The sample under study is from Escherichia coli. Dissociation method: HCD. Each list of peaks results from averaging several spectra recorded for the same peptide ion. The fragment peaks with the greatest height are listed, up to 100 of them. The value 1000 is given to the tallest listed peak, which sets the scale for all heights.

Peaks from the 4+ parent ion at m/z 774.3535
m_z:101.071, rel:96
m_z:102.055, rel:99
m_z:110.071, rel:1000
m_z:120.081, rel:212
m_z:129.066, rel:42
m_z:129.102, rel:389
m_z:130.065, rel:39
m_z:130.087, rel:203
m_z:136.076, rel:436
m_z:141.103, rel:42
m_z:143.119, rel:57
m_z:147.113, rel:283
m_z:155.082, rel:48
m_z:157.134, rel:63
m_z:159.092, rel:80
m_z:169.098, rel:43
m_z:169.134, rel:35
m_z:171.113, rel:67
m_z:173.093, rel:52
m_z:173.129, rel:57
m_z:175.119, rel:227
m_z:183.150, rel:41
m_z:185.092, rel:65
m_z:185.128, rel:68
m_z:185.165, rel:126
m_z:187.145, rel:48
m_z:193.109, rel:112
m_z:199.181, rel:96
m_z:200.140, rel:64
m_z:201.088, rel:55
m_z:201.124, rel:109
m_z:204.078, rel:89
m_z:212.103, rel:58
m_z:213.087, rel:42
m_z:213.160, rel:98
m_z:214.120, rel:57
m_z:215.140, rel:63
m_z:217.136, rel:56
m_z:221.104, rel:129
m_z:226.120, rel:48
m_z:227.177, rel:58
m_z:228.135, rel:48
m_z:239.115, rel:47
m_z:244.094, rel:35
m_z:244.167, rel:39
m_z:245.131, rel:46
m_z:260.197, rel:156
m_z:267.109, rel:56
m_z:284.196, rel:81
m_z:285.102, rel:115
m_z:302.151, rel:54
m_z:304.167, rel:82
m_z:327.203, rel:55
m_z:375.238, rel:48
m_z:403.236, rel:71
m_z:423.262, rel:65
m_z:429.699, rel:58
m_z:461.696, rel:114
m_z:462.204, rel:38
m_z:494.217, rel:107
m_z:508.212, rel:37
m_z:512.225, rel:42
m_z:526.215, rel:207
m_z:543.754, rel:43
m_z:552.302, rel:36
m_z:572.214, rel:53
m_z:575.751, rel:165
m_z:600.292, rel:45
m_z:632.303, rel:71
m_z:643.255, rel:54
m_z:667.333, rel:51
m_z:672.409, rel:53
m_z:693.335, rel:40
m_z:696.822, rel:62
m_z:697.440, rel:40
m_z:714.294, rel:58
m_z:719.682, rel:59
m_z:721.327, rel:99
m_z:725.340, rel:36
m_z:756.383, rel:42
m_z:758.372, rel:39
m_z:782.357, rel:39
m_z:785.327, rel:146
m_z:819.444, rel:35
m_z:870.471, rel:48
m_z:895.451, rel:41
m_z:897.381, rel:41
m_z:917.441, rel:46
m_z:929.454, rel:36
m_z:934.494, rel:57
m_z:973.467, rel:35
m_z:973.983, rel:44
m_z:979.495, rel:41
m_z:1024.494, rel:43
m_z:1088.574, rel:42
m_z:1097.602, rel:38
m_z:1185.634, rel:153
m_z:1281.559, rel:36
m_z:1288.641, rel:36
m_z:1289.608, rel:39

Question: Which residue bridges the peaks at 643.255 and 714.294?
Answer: Observed 71.039, residue mass 71.037, matched to alanine (A).

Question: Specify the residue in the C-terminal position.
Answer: Lysine, i.e. K.

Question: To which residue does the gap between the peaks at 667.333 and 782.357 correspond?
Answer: Here the gap is 115.024, a match for aspartate (D) with its residue mass of 115.027.

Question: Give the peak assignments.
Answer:
immonium Q	101.07
immonium E	102.06
immonium H	110.07
y1-H2O	129.10
y1-NH3	130.09
immonium Y	136.08
y1	147.11
AAA internal	214.12
b2-CH4SO	221.10
y2	260.20
b2	285.10
y3	423.26
b9 2+	461.70
b9 2+ 13C	462.20
b5-CH4SO	508.21
b10 2+	526.22
y4	552.30
b5	572.21
b11 2+	575.75
b12 2+	632.30
b6	643.26
y5	667.33
b13 2+	696.82
b7	714.29
b8-CH4SO	721.33
b14 2+	725.34
y6	782.36
b8	785.33
y7	895.45
y8	1024.49

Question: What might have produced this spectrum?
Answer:
* HM(ox)TADAAAHEVIEGQASALEELDDEYLK with a sodium ion in place of a proton (+21.982 Da); the site is not settled 99%

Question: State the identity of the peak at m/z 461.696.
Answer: The peak at m/z 461.696 comes from b9 2+, that is, the first 9 residues (HMTADAAAH), charge 2+.